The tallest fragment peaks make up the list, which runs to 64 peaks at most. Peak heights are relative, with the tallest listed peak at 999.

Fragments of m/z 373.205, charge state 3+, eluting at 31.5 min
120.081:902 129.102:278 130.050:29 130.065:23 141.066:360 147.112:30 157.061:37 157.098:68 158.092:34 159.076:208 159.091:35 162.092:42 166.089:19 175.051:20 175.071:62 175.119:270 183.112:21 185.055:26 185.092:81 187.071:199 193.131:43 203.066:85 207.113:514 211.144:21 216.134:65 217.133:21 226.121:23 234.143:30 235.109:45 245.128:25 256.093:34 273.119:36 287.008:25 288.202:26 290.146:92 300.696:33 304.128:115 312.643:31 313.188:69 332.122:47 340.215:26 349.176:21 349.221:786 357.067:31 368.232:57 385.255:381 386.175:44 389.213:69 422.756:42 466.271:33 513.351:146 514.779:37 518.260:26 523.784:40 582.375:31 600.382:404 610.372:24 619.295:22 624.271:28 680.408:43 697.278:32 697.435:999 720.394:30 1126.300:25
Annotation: imm F = 120.081, PS-CO internal = 157.098, y1-NH3 = 158.092, a2 = 159.076, DS-CO internal = 175.071, y1 = 175.119, DS-H2O internal = 185.055, PS internal = 185.092, b2 = 187.071, y3++ = 193.131, DS internal = 203.066, SF-CO internal = 207.113, PI internal = 211.144, SK internal = 216.134, FP-CO internal = 217.133, SF internal = 235.109, FP internal = 245.128, b3-H2O = 256.093, y2 = 288.202, y5++ = 300.696, PSK internal = 313.188, y6-H2O++ = 340.215, y6++ = 349.221, y3-NH3 = 368.232, y3 = 385.255, y7++ = 422.756, y8++ = 466.271, y4 = 513.351, y9-H2O++ = 514.779, y9++ = 523.784, y5-H2O = 582.375, y5 = 600.382, y6-NH3 = 680.408, y6 = 697.435
Best hit: ADSFPSKPIR
ID confidence: very strong, 99%
Competing matches: -
PTMs: none
Matched intensity: 78%
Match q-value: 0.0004
Protein match: Extra-cytoplasmic Solute Receptor (bug, Q1LQA1)
Precursor neutral mass: 1116.593 Da
Specificity: one end was not made by the enzyme
Order not shown by the fragments: none

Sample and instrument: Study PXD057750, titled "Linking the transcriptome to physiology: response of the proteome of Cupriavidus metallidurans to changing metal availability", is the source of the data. Organism of origin: Cupriavidus metallidurans CH34. Sample conditions: medium: Tris-buffered mineral salt medium with sodium gluconate. Protease: trypsin. Spectra were acquired by HCD fragmentation; the instrument was Orbitrap Exploris 480.